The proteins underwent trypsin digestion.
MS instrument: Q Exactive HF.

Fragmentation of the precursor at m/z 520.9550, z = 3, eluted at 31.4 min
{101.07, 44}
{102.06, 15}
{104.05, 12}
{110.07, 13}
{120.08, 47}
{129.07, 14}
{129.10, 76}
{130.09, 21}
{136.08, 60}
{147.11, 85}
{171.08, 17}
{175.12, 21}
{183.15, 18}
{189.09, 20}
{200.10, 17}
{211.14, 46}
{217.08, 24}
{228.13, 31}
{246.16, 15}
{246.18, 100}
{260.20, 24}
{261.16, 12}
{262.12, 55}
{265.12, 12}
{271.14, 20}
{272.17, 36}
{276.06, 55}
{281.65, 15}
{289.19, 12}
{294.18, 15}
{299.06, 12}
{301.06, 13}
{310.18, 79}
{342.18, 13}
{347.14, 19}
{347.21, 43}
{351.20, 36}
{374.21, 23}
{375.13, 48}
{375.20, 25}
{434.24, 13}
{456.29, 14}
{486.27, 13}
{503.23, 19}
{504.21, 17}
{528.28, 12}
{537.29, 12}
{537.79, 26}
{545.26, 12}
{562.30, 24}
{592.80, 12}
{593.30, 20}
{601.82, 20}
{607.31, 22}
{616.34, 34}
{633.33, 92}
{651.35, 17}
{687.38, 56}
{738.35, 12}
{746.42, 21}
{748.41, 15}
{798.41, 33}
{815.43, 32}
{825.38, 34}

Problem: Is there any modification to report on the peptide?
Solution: None to report.

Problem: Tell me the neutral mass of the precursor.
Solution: 1559.843 Da = 3 × (m/z − 1.00728).

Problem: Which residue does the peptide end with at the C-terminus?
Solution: Residue: lysine (K).

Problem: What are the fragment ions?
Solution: 147.11 -> y1 | 289.19 -> y3 | 616.34 -> y6 | 687.38 -> y7 | 815.43 -> y8 | 434.24 -> b4 | 562.30 -> b5 | 281.65 -> b5++ | 633.33 -> b6 | 746.42 -> b7 | 129.10 -> y1-H2O | 130.09 -> y1-NH3 | 528.28 -> y5-NH3 | 798.41 -> y8-NH3 | 271.14 -> internal-AAQ | 342.18 -> internal-AAQA | 101.07 -> imm(Q) | 136.08 -> imm(Y)

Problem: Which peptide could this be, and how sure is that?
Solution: KYAAQALQAAQQAAK (confidence 99%)

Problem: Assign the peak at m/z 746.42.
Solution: m/z 746.42 is assigned as b7, that is, the first 7 residues (KYAAQAL), charge 1+.

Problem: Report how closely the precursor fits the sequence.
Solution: Using the theoretical m/z of 520.9546, one obtains an error of +0.8 ppm.

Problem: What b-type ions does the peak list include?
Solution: b4, b5, b6 and b7.